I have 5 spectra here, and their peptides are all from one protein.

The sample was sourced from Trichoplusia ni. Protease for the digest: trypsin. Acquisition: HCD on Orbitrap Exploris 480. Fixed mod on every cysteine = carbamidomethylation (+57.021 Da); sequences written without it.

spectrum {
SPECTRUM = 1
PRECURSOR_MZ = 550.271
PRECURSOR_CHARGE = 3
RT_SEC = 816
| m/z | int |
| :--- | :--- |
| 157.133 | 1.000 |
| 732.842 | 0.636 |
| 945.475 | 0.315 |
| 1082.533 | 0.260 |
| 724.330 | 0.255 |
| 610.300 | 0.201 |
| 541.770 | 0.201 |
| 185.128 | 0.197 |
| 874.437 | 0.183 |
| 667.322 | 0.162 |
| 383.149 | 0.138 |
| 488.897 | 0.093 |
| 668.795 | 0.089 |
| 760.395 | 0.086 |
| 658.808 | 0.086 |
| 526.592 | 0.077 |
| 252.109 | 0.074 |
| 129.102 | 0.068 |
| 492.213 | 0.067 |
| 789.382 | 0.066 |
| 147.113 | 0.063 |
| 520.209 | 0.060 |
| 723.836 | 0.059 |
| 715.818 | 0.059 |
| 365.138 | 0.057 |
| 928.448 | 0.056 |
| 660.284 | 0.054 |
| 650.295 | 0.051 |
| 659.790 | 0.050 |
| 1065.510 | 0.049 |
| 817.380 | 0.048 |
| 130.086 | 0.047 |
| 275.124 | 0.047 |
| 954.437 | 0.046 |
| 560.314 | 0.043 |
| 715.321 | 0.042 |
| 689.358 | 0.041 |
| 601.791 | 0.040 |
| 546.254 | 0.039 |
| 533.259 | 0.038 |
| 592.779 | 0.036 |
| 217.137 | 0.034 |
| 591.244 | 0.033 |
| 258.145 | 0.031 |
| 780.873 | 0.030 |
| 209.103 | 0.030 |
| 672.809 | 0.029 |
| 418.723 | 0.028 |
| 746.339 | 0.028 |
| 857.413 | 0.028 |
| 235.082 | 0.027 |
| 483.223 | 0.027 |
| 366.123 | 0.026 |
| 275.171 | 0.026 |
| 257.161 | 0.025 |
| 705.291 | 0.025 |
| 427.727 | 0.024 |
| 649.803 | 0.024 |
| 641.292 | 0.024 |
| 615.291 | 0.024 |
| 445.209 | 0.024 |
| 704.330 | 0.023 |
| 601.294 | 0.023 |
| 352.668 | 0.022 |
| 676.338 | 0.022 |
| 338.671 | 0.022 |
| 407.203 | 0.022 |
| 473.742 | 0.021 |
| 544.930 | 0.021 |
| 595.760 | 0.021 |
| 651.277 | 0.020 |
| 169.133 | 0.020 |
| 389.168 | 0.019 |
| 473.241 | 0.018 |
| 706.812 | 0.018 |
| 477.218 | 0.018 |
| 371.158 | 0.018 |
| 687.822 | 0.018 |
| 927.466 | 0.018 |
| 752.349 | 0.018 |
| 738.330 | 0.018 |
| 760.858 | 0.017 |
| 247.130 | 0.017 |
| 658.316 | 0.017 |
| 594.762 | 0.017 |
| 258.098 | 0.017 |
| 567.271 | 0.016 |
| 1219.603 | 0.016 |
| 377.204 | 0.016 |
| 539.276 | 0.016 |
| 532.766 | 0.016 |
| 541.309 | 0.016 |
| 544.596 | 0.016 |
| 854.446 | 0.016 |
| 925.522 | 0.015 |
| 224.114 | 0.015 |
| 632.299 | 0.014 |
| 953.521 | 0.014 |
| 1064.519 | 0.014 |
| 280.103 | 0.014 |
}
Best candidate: AIMNHHANAEREQK 0.99
Labelled peaks: 147.113 [y1], 275.171 [y2], 560.314 [y4], 689.358 [y5], 760.395 [y6], 874.437 [y7], 945.475 [y8], 473.241 [y8^2], 1082.533 [y9], 541.770 [y9^2], 1219.603 [y10], 610.300 [y10^2], 667.322 [y11^2], 732.842 [y12^2], 488.897 [y12^3], 789.382 [y13^2], 526.592 [y13^3], 185.128 [b2], 567.271 [b5], 704.330 [b6], 352.668 [b6^2], 445.209 [b8^2], 687.822 [b12^2], 129.102 [y1-H2O], 130.086 [y1-NH3], 257.161 [y2-H2O], 258.145 [y2-NH3], 857.413 [y7-NH3], 927.466 [y8-H2O], 928.448 [y8-NH3], 1064.519 [y9-H2O], 1065.510 [y9-NH3], 532.766 [y9-H2O^2], 533.259 [y9-NH3^2], 601.294 [y10-H2O^2], 601.791 [y10-NH3^2], 658.316 [y11-H2O^2], 658.808 [y11-NH3^2], 723.836 [y12-H2O^2], 724.330 [y12-NH3^2], 780.873 [y13-NH3^2], 157.133 [a2], 539.276 [a5], 676.338 [a6], 544.596 [p-NH3^3], 209.103 [internal HA], 224.114 [internal NH-CO], 247.130 [internal HH-CO], 252.109 [internal NH], 275.124 [internal HH], 383.149 [internal MNH], 389.168 [internal NHH], 520.209 [internal MNHH], 473.742 [y8^2 iso1], 544.930 [p-NH3^3 iso1]

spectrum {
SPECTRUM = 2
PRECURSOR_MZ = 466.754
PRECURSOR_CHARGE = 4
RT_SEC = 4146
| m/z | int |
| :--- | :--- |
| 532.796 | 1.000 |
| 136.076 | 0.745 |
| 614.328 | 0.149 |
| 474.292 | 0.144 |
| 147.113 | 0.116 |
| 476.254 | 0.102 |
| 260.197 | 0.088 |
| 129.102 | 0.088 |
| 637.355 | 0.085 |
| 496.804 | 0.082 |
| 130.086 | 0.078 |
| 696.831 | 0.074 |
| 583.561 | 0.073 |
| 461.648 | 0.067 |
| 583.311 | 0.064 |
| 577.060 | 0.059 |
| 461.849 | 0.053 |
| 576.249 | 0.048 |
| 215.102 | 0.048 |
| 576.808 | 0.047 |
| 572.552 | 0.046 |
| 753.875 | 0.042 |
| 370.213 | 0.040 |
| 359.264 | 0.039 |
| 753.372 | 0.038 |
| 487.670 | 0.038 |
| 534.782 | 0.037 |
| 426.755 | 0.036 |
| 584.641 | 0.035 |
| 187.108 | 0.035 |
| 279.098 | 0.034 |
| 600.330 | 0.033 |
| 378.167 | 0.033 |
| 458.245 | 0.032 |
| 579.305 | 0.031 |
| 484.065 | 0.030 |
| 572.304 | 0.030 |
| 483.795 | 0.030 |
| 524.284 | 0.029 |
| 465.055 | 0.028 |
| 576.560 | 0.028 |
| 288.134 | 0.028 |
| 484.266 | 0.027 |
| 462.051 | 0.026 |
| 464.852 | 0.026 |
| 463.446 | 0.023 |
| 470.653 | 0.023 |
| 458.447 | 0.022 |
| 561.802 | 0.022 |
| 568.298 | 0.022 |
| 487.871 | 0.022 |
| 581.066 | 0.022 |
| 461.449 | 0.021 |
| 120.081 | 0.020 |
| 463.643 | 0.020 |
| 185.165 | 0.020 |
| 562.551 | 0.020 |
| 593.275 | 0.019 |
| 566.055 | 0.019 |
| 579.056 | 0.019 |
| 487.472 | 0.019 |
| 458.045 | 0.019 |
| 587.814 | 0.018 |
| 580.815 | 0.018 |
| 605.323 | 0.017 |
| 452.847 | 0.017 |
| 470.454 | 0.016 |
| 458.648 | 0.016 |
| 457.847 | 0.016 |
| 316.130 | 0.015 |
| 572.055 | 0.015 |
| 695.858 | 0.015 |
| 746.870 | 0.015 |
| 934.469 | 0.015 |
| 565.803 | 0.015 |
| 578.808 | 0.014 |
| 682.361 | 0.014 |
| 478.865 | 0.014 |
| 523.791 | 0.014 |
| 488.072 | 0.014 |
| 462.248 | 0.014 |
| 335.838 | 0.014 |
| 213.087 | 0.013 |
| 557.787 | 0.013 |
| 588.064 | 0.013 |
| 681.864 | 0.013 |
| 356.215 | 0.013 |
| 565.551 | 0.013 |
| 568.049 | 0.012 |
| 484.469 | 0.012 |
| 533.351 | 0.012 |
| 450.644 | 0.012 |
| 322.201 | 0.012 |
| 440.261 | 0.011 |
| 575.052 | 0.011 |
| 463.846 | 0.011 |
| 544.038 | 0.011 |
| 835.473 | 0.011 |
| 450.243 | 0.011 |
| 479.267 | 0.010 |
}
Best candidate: LPSRRELPDYYDVIK 0.99
Labelled peaks: 147.113 [y1], 260.197 [y2], 359.264 [y3], 474.292 [y4], 637.355 [y5], 370.213 [b6^2], 426.755 [b7^2], 532.796 [b9^2], 614.328 [b10^2], 695.858 [b11^2], 753.372 [b12^2], 129.102 [y1-H2O], 130.086 [y1-NH3], 835.473 [b7-NH3], 523.791 [b9-H2O^2], 524.284 [b9-NH3^2], 605.323 [b10-H2O^2], 462.248 [p-H2O^4], 187.108 [internal DV-CO], 213.087 [internal PD], 215.102 [internal DV], 279.098 [internal DY], 378.167 [internal YDV], 136.076 [immonium Y], 753.875 [b12^2 iso1]

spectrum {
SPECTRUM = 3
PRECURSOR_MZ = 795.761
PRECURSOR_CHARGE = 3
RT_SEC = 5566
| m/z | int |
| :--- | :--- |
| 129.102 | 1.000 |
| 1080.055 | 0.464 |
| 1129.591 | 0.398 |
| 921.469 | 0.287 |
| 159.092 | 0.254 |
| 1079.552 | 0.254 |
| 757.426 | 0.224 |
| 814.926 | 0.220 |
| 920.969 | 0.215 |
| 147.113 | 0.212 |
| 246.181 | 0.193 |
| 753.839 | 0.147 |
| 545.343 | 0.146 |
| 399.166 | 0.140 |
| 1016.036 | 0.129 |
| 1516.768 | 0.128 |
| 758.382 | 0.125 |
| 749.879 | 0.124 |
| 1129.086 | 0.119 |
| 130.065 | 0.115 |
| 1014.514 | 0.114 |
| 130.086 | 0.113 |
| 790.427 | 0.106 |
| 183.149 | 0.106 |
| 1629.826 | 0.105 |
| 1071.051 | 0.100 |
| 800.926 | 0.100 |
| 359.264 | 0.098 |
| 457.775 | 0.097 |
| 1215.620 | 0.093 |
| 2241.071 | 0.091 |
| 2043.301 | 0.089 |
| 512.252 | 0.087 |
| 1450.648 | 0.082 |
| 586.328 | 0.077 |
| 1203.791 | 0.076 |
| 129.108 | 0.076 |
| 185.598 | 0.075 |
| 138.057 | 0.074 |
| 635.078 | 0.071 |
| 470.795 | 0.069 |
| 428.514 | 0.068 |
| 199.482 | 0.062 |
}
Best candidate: KVETQSRLIDESELPDWLVK 0.99
Labelled peaks: 147.113 [y1], 246.181 [y2], 359.264 [y3], 545.343 [y4], 757.426 [y6], 1215.620 [y10], 1079.552 [y18^2], 1129.086 [y19^2], 758.382 [b13^2], 814.926 [b14^2], 920.969 [b16^2], 129.102 [y1-H2O], 130.086 [y1-NH3], 399.166 [internal PDW], 512.252 [internal LPDW], 159.092 [immonium W], 921.469 [b16^2 iso1], 1080.055 [y18^2 iso1]

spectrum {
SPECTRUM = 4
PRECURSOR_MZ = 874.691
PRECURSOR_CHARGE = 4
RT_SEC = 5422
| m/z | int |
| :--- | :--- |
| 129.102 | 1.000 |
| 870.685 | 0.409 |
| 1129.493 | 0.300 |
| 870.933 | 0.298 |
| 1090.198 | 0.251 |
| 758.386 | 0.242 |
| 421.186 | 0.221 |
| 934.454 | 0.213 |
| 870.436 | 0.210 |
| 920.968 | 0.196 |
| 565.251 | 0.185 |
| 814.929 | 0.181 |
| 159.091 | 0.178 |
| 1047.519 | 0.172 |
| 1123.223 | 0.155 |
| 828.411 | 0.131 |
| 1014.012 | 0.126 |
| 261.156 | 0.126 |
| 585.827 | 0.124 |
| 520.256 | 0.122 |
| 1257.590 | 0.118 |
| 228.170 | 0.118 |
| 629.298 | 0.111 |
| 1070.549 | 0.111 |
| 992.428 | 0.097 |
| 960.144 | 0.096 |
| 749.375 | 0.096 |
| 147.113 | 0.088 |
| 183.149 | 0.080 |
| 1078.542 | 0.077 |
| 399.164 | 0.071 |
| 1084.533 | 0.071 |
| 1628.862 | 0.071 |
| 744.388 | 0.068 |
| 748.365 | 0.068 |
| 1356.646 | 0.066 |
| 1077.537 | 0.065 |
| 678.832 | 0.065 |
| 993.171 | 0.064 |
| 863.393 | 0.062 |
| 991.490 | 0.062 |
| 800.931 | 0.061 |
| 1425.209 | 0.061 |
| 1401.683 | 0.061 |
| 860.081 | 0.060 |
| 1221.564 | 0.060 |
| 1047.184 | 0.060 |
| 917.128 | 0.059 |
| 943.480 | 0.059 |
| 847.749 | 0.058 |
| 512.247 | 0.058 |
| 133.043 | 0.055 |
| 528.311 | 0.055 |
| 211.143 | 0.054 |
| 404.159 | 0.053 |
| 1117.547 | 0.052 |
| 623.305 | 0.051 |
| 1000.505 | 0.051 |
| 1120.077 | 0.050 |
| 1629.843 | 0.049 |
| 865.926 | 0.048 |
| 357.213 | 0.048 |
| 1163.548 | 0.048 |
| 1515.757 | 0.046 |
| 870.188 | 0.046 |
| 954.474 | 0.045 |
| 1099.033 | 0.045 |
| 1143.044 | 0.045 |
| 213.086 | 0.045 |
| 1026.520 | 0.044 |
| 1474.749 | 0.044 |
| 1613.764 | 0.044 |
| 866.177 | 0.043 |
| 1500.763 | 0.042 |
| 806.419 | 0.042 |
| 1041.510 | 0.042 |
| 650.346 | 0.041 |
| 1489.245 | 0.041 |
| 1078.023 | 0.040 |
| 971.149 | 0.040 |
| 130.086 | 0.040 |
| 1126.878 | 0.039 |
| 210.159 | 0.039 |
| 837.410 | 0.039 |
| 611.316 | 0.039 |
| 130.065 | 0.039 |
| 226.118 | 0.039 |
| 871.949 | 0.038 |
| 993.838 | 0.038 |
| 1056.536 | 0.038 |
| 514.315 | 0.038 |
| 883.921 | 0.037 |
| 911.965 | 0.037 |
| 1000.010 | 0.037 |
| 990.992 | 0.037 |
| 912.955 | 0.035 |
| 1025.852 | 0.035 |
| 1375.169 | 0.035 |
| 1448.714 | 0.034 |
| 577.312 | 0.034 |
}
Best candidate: KVETQSRLIDESELPDWLVKHEDEVVCNK 0.99
Labelled peaks: 147.113 [y1], 261.156 [y2], 421.186 [y3], 520.256 [y4], 748.365 [y6], 863.393 [y7], 992.428 [y8], 1129.493 [y9], 565.251 [y9^2], 1257.590 [y10], 629.298 [y10^2], 1356.646 [y11], 678.832 [y11^2], 828.411 [y13^2], 934.454 [y15^2], 623.305 [y15^3], 990.992 [y16^2], 1099.033 [y18^2], 1163.548 [y19^2], 1047.184 [y26^3], 1090.198 [y27^3], 1123.223 [y28^3], 228.170 [b2], 357.213 [b3], 528.311 [b9^2], 585.827 [b10^2], 650.346 [b11^2], 1515.757 [b13], 758.386 [b13^2], 814.929 [b14^2], 920.968 [b16^2], 1014.012 [b17^2], 1070.549 [b18^2], 1120.077 [b19^2], 1025.852 [b26^3], 129.102 [y1-H2O], 130.086 [y1-NH3], 404.159 [y3-NH3], 210.159 [b2-H2O], 211.143 [b2-NH3], 577.312 [b10-NH3^2], 749.375 [b13-H2O^2], 806.419 [b14-NH3^2], 911.965 [b16-H2O^2], 870.188 [p-H2O^4], 870.436 [p-NH3^4], 213.086 [internal PD], 399.164 [internal PDW], 512.247 [internal LPDW], 611.316 [internal PDWLV], 133.043 [immonium C(cam)], 159.091 [immonium W], 870.685 [p-NH3^4 iso1], 870.933 [p-NH3^4 iso2], 991.490 [y16^2 iso1], 1047.519 [y26^3 iso1]

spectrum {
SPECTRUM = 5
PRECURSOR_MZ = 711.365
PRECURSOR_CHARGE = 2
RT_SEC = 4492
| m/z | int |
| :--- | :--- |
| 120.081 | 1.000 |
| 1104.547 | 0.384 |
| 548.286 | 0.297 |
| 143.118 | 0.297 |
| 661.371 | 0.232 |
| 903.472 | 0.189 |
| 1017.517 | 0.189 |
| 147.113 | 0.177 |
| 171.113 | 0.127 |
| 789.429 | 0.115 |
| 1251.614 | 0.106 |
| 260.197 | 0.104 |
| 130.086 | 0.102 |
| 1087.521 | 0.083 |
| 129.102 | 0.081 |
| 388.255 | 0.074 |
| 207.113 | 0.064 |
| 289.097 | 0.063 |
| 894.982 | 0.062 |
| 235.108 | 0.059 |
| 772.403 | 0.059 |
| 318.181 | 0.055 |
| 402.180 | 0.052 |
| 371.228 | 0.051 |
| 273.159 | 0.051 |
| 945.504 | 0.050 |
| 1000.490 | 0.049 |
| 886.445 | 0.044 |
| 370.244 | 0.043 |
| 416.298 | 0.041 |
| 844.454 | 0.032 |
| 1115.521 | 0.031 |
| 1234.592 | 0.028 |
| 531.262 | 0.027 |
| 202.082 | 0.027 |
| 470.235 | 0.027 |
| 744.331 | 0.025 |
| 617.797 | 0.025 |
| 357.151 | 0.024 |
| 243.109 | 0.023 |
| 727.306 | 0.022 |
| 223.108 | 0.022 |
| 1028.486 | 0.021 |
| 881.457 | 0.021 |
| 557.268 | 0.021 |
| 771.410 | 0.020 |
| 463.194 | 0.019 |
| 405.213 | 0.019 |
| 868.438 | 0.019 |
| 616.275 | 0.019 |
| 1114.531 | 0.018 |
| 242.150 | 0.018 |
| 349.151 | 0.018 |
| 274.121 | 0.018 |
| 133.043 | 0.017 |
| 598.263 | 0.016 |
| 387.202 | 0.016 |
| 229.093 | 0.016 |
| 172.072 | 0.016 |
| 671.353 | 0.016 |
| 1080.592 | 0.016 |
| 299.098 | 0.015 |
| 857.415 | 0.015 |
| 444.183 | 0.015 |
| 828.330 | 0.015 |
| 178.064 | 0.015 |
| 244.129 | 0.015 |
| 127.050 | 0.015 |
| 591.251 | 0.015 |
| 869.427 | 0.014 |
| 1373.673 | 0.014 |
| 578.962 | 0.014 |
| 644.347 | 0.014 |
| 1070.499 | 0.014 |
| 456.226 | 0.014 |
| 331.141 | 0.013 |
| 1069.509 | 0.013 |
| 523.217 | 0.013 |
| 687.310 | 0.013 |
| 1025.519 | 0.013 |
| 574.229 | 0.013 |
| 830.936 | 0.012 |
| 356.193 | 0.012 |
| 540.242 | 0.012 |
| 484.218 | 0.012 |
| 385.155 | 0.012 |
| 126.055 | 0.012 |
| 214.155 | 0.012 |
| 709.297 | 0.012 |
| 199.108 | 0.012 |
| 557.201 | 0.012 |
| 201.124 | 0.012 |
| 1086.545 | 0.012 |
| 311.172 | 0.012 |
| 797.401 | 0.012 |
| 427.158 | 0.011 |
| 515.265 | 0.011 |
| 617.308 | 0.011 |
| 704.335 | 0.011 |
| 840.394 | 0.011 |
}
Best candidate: GLFSNNQLCQLK 0.99
Labelled peaks: 147.113 [y1], 260.197 [y2], 388.255 [y3], 548.286 [y4], 661.371 [y5], 789.429 [y6], 903.472 [y7], 1017.517 [y8], 1104.547 [y9], 1251.614 [y10], 171.113 [b2], 318.181 [b3], 405.213 [b4], 129.102 [y1-H2O], 130.086 [y1-NH3], 370.244 [y3-H2O], 371.228 [y3-NH3], 531.262 [y4-NH3], 644.347 [y5-NH3], 772.403 [y6-NH3], 886.445 [y7-NH3], 1000.490 [y8-NH3], 1086.545 [y9-H2O], 1087.521 [y9-NH3], 1234.592 [y10-NH3], 617.308 [y10-H2O^2], 617.797 [y10-NH3^2], 387.202 [b4-H2O], 616.275 [b6-NH3], 744.331 [b7-NH3], 857.415 [b8-NH3], 143.118 [a2], 202.082 [internal SN], 207.113 [internal FS-CO], 214.155 [internal QL-CO], 229.093 [internal NN], 235.108 [internal FS], 242.150 [internal QL], 243.109 [internal NQ], 274.121 [internal LC], 289.097 [internal CQ], 331.141 [internal FSN-H2O], 349.151 [internal FSN], 356.193 [internal NQL], 357.151 [internal NNQ], 402.180 [internal QLC], 444.183 [internal SNNQ], 463.194 [internal FSNN], 470.235 [internal NNQL], 515.265 [internal LCQL], 120.081 [immonium F], 133.043 [immonium C(cam)]

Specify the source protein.
ATP-dependent helicase brm (LOC113492515, A0A7E5VBY5).